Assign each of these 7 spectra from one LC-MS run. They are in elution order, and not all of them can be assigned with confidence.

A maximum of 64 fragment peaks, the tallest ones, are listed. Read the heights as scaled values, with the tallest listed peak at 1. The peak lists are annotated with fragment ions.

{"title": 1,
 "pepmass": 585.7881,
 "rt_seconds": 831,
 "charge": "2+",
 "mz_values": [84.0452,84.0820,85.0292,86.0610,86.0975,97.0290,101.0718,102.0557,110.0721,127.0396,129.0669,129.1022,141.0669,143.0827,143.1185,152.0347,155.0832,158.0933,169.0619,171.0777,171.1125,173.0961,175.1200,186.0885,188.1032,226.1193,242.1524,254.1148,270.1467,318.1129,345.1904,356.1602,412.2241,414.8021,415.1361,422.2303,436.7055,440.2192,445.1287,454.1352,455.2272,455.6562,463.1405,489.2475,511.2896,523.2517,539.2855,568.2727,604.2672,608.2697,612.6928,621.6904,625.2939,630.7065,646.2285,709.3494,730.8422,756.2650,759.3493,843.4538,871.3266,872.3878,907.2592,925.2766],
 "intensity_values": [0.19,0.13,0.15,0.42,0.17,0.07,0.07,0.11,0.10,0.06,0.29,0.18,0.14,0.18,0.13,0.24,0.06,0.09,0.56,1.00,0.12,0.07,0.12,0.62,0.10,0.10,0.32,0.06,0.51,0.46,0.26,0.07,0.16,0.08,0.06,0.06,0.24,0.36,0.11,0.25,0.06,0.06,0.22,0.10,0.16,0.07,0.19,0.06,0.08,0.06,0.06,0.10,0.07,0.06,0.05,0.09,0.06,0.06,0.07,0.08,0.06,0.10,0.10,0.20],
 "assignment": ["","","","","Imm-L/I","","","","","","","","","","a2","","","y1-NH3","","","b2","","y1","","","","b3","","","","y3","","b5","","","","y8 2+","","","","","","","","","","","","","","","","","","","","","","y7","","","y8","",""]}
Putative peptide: GLAGP[Oxidation]P[Oxidation]GMP[Oxidation]GP[Oxidation]R, probability 20%; GLAGP[Oxidation]P[Oxidation]GM[Oxidation]P[Oxidation]GPR, probability 20%; GLAGP[Oxidation]PGM[Oxidation]P[Oxidation]GP[Oxidation]R, probability 5%; GLAGP[Oxidation]P[Oxidation]GM[Oxidation]PGP[Oxidation]R, probability 5%
Too few site-determining ions to place the modification firmly.

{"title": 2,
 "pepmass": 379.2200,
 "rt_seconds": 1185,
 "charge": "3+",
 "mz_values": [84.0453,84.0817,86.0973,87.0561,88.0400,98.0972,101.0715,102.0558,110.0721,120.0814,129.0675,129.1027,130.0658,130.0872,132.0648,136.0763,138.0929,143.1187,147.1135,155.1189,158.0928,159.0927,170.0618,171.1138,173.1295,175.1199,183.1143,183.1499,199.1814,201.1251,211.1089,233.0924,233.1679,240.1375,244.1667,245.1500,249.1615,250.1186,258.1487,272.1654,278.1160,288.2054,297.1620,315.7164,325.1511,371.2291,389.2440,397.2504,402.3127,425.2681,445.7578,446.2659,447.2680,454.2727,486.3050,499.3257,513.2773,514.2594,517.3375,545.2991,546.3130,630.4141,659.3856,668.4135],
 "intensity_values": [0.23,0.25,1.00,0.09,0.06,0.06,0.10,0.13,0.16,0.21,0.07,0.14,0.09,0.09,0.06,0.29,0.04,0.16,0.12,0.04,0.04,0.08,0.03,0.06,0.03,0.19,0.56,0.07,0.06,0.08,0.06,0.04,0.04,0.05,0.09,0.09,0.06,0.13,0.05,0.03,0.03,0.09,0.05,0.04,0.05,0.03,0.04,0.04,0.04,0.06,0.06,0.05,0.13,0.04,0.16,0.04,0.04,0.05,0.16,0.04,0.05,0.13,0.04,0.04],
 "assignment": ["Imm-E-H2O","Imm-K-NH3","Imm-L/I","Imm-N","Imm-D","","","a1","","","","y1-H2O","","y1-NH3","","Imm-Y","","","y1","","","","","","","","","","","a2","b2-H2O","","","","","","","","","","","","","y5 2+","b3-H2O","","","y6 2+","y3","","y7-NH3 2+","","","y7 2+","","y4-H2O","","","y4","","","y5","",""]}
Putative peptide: EVNYIDK[Methyl]IK, probability 85%

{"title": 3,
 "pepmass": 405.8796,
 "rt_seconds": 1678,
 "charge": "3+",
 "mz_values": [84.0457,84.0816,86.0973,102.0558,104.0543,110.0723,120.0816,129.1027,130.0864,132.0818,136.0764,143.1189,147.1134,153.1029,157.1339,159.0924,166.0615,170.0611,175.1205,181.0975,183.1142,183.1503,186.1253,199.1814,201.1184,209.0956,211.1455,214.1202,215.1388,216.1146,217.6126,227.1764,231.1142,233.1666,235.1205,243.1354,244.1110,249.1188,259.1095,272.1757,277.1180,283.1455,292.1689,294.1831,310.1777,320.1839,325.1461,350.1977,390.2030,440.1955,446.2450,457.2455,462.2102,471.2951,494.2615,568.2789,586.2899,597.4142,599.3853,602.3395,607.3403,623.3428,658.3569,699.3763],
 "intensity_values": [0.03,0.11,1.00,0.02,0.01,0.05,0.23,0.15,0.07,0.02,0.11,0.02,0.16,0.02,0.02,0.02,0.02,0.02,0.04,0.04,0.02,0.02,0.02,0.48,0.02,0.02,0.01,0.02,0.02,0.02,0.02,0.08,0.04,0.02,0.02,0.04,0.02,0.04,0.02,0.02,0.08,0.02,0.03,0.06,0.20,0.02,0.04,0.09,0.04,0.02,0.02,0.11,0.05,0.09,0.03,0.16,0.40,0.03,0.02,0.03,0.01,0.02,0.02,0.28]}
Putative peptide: unidentified

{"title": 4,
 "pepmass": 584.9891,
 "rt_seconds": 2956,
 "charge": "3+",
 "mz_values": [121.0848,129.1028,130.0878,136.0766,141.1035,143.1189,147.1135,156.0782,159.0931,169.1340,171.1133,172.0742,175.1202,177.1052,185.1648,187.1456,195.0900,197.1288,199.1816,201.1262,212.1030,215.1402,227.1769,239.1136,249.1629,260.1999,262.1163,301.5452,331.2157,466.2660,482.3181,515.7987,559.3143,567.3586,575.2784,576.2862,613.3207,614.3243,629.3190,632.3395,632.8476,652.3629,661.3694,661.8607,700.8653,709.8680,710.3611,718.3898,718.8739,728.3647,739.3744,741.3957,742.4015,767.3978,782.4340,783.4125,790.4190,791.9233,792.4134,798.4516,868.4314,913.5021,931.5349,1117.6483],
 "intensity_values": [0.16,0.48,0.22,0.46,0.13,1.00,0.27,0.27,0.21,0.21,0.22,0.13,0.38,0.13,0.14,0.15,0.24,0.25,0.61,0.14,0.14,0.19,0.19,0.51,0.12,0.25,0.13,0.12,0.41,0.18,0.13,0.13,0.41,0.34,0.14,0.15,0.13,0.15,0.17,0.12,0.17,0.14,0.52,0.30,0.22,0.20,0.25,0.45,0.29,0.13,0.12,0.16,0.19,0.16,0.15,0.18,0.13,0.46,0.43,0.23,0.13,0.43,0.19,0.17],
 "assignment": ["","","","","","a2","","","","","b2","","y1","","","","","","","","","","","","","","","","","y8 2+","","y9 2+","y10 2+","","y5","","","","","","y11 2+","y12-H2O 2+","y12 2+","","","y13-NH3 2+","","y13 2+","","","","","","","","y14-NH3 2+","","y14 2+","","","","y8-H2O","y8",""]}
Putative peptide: GIFNGFSVTLK[Methyl]EDGVR, probability 85%

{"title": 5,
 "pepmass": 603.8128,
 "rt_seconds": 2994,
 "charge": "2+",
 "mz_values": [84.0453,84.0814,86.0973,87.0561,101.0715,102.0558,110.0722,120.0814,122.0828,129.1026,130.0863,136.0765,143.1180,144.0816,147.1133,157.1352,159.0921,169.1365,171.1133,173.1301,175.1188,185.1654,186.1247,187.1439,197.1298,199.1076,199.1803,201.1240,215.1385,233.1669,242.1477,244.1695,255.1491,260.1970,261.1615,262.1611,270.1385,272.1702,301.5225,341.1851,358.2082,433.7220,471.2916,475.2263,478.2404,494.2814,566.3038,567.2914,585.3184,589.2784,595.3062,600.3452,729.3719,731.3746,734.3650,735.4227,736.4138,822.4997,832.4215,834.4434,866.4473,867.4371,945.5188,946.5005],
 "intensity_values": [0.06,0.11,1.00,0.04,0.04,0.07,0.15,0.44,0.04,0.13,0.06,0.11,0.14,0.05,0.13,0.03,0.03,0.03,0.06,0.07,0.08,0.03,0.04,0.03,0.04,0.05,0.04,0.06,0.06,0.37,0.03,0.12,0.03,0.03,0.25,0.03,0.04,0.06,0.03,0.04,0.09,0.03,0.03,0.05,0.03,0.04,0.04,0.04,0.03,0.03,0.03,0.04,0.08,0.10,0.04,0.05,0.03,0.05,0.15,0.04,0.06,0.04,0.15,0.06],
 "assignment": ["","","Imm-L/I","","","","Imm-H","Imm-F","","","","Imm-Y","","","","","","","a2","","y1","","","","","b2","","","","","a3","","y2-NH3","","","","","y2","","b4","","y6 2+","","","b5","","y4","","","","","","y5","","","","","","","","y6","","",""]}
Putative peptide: [Formyl]-GLAAHYFFPR, probability 35%

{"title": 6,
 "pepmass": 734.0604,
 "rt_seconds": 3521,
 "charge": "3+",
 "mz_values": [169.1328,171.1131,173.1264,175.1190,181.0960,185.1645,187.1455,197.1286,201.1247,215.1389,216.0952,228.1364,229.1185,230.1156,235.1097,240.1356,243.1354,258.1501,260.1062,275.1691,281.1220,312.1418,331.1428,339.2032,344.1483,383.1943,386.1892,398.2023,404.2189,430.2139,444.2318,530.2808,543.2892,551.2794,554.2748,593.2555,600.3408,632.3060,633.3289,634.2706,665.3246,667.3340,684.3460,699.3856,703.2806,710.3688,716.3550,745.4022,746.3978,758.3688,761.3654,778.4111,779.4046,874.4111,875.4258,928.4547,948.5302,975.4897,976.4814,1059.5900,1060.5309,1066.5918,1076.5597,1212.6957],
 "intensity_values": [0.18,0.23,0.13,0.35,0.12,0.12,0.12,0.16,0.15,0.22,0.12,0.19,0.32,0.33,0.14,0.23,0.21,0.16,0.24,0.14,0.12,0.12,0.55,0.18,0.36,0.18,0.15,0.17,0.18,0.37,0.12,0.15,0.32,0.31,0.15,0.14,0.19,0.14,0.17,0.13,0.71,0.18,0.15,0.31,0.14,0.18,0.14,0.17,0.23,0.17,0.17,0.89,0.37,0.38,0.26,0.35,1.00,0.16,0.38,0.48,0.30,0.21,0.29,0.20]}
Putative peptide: unidentified

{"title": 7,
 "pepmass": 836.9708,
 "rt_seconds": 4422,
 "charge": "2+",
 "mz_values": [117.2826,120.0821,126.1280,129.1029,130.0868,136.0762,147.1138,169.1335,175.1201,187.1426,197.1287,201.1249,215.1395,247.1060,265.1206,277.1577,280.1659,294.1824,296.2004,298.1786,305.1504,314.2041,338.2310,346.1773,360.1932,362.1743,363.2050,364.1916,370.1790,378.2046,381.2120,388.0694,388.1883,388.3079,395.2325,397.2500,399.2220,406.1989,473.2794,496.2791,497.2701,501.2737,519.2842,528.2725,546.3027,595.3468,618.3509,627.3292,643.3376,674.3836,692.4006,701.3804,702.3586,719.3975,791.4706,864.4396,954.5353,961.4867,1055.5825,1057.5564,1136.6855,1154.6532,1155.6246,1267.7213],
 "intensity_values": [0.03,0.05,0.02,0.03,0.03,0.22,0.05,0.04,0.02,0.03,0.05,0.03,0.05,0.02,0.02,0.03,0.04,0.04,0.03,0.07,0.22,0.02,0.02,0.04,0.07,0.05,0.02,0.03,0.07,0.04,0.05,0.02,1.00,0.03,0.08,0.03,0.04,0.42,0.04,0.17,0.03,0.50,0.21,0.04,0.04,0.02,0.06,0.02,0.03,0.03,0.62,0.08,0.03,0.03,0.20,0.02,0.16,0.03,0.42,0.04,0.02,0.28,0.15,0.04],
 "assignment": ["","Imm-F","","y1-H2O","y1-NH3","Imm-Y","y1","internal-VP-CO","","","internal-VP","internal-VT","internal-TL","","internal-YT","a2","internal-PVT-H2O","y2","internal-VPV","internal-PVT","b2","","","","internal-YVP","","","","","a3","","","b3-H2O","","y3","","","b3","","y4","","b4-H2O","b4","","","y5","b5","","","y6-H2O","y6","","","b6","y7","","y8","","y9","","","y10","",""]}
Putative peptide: [Formyl]-LYTLVTYVPVTTFK, probability 90%

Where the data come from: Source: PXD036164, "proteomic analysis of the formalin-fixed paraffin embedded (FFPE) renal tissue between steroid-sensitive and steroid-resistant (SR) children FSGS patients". The sample was sourced from Homo sapiens. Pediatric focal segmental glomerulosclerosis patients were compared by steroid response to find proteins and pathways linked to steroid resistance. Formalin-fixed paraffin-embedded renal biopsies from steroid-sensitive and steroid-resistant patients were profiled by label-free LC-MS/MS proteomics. Conditions of this sample: material: kidney biopsy, formalin-fixed paraffin-embedded; clinical group: focal segmental glomerulosclerosis (children). Proteolysis was carried out with trypsin. The instrument in this experiment was Q Exactive HF; ions were fragmented by HCD.